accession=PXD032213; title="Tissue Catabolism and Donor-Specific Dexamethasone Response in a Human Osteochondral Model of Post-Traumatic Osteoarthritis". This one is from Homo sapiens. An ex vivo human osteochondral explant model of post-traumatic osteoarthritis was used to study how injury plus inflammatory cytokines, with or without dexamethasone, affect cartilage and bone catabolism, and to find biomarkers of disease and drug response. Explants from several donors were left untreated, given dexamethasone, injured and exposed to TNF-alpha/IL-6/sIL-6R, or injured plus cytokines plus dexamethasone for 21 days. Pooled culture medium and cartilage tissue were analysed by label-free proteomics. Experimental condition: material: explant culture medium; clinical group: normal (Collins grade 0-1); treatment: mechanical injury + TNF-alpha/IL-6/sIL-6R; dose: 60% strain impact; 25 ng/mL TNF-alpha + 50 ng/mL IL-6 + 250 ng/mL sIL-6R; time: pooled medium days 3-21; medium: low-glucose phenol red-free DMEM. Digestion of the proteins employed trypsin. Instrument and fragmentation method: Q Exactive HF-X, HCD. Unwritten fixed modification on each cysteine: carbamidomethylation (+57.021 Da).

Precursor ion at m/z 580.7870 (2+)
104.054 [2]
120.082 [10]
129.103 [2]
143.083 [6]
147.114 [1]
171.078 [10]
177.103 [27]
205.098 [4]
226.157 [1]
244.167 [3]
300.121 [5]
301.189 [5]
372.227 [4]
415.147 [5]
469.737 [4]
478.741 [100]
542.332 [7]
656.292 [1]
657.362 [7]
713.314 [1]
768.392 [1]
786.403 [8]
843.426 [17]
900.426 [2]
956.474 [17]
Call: GFP[Oxidation]GSDGLP[Oxidation]GPK, moderate, 75%
Precursor neutral mass: 1159.559 Da
Assigned peaks: 120.082 is imm(F) | 129.103 is y1-H2O | 143.083 is internal P[Oxidation]G-CO | 147.114 is y1 | 171.078 is internal P[Oxidation]G | 177.103 is a2 | 205.098 is b2 | 226.157 is y2-H2O | 244.167 is y2 | 301.189 is y3 | 469.737 is y10-H2O(2+) | 478.741 is y10(2+) | 768.392 is y8-H2O | 786.403 is y8 | 843.426 is y9 | 956.474 is y10